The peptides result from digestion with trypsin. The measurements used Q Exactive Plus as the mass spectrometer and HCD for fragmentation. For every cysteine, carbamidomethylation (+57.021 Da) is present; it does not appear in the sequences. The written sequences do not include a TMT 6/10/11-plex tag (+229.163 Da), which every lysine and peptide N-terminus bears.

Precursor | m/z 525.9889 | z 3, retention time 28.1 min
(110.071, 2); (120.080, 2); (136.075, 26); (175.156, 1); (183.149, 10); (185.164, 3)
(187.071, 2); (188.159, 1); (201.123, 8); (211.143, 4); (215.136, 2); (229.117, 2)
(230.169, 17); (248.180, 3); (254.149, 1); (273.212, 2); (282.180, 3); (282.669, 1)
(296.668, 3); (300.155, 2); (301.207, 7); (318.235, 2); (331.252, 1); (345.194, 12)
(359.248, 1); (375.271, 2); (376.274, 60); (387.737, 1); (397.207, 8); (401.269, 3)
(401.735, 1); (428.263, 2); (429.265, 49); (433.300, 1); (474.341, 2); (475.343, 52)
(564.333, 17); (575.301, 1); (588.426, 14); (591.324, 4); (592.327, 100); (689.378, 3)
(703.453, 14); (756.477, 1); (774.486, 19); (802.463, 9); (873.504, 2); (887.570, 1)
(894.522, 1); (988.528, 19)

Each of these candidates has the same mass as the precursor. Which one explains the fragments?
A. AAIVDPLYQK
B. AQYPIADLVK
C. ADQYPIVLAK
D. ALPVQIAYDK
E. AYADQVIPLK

B fits best.

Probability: 99%
Fragment ions: imm(Y) (136.075), PI-CO internal (183.149), AD internal (187.071), DL-CO internal (201.123), PI internal (211.143), DL internal (229.117), intact tag (230.169), a1 (273.212), PIA internal (282.180), IAD internal (300.155), b1 (301.207), y1-NH3 (359.248), y1 (376.274), PIAD internal (397.207), a2 (401.269), b2 (429.265), y2 (475.343), a3 (564.333), b3-NH3 (575.301), y3 (588.426), b3 (592.327), b4 (689.378), y4 (703.453), y5-H2O (756.477), y5 (774.486), b5 (802.463), b6 (873.504), y6 (887.570), b7 (988.528)